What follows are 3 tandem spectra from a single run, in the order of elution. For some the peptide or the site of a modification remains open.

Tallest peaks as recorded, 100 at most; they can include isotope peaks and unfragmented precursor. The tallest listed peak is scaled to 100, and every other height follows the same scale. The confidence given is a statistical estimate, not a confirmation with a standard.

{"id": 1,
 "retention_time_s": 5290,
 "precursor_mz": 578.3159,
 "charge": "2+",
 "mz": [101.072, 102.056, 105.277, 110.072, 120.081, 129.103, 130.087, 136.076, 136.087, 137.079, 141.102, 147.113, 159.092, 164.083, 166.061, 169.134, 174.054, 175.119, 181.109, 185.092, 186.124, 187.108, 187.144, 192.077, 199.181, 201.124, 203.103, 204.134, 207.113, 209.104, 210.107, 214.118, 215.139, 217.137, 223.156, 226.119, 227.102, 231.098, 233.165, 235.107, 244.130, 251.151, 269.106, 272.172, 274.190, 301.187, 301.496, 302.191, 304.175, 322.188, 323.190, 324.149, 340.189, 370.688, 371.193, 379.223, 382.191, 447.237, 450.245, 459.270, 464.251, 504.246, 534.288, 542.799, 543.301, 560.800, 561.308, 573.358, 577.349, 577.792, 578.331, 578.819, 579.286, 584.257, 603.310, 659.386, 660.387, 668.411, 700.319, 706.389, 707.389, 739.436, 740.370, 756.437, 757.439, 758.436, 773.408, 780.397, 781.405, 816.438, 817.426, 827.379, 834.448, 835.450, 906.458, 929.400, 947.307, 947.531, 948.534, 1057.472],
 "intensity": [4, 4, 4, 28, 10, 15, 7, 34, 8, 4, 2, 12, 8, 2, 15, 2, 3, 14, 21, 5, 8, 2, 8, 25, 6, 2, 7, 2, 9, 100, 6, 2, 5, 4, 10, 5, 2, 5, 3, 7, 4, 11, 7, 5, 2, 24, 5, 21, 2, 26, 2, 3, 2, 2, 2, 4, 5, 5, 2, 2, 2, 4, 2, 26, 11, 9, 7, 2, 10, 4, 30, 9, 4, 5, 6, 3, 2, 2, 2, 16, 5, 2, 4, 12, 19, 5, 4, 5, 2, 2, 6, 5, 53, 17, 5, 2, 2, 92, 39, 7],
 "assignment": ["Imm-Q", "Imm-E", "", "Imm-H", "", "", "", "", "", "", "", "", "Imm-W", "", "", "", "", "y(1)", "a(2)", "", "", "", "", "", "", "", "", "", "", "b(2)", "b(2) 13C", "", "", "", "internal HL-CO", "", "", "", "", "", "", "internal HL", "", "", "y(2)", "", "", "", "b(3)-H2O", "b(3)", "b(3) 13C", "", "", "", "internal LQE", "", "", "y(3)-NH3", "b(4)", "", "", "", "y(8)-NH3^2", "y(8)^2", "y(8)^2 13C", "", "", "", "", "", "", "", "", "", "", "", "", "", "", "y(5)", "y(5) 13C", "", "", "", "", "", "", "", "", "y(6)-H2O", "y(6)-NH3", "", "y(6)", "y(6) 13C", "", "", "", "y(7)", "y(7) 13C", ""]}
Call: AHLQELW[Trp->Kynurenin]VR
Estimated confidence: 90%
Measured neutral mass: 1154.617 Da

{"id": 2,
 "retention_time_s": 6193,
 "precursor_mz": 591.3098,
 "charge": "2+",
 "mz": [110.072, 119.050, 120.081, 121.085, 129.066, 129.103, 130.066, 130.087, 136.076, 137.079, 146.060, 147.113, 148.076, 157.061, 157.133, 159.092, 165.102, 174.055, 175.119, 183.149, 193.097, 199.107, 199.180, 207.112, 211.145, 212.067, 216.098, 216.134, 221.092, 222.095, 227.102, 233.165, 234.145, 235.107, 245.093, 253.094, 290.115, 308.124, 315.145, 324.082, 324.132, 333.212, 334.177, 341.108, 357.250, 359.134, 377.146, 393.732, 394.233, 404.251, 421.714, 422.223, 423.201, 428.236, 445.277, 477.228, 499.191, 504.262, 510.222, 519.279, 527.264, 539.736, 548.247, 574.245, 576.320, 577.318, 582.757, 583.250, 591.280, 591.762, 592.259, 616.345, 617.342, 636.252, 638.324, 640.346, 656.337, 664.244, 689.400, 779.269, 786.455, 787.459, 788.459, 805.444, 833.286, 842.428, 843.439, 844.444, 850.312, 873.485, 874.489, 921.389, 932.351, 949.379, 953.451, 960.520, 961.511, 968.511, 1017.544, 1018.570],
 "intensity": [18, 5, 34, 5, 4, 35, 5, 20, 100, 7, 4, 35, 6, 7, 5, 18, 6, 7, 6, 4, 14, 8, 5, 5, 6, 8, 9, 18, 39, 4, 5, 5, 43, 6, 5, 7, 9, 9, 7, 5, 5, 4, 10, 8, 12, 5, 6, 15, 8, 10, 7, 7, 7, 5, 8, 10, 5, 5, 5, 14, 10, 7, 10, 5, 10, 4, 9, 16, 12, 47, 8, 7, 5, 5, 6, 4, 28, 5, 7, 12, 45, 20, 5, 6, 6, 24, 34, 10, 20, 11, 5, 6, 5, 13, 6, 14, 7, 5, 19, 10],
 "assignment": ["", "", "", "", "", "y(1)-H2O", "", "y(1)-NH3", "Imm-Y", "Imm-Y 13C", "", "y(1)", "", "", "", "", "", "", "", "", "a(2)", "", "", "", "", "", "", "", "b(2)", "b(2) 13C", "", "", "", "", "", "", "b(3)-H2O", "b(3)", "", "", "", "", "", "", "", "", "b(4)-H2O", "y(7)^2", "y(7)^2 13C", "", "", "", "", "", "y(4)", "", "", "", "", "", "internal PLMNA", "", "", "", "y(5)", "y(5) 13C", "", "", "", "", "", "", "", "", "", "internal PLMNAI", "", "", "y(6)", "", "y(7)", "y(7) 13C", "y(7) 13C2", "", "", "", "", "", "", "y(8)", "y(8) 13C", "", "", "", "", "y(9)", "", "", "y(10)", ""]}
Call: YGSSPLMNAIK at M+1
Estimated confidence: 99%
From protein: 60 kDa lysophospholipase (ASPG, A0A8V0YWN3) | Measured neutral mass: 1180.605 Da (M+1 peak)

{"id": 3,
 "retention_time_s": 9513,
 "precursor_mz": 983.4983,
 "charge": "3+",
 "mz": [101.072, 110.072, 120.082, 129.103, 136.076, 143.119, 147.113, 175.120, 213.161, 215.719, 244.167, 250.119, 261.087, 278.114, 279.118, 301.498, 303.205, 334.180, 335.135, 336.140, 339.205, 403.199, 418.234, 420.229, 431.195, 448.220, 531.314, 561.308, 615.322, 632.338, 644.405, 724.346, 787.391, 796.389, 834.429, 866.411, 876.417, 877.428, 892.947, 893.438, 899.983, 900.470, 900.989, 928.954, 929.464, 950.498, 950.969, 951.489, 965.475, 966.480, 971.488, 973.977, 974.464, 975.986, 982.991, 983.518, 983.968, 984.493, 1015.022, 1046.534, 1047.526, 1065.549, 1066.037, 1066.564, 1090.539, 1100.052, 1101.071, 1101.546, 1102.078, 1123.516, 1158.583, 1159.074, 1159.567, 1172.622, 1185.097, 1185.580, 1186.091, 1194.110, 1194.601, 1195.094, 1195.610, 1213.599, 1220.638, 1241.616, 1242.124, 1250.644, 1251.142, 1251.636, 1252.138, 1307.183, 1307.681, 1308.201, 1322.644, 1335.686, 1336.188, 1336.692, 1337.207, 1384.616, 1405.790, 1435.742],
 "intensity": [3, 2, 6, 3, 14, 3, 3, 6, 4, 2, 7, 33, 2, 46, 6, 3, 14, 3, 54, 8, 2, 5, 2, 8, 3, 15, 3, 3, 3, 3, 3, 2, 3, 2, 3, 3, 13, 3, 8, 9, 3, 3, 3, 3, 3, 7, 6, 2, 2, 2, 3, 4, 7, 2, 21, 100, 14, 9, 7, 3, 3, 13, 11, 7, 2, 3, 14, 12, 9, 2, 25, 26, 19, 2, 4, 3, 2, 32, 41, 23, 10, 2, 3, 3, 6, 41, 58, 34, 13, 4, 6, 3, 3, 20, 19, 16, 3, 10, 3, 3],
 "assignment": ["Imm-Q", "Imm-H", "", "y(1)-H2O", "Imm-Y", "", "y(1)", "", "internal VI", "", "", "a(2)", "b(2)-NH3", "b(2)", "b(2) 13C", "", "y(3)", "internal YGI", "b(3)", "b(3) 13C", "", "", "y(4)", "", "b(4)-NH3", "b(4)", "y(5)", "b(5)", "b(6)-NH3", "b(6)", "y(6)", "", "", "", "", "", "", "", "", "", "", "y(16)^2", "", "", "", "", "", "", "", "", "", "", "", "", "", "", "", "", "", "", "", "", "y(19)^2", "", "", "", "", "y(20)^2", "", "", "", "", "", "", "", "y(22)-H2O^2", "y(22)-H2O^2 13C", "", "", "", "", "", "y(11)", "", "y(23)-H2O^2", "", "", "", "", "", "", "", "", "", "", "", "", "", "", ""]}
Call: NYGILADATETAGQHK[Carboxymethyl]DAYQVILDGVK
Estimated confidence: 35%
Measured neutral mass: 2947.473 Da

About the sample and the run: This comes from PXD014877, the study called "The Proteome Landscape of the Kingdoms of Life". Digestion was done with trypsin. Mass spectrometer: Q Exactive. Fragmentation method: HCD.